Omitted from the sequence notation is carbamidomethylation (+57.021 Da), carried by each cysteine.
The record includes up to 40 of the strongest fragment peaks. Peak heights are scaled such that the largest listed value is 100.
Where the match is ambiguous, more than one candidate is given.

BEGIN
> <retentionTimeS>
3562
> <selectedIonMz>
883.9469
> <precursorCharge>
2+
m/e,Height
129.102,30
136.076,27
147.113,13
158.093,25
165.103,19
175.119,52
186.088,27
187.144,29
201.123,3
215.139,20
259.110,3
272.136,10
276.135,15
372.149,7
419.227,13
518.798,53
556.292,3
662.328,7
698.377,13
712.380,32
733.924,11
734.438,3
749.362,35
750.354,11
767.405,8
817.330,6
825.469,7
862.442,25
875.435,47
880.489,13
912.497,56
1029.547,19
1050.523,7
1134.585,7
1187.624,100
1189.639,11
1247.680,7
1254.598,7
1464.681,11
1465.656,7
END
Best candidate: NAGEMLDRLTLTYNR [90%]
Modified residues: none | Chemical formula: C74H123N23O25S | Precursor error: +0.6 ppm | Explained intensity: 37% | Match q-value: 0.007 | Precursor neutral mass: 1765.879 Da
Peak labels: 136.076: imm(Y); 158.093: a2+; 175.119: y1+; 186.088: b2+; 272.136: y2-NH3+; 372.149: b4+; 518.798: y8++; 698.377: y11++; 767.405: y6+; 875.435: precursor-NH3++; 880.489: y7+; 1134.585: y9-NH3+; 1247.680: y10-NH3+

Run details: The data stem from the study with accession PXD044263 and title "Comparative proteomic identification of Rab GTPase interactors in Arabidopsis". Species: Arabidopsis thaliana. Sample details: strain: Col-0; material: roots; treatment: naphthyl acetic acid; dose: 5 µM; time: 3 days after treatment (17 days growth); medium: 0.3x Murashige and Skoog, 1% sucrose, liquid; extract: anti-GFP co-immunoprecipitation of crosslinked microsomes. Digested with trypsin. The mass spectrometer used for acquisition was Q Exactive.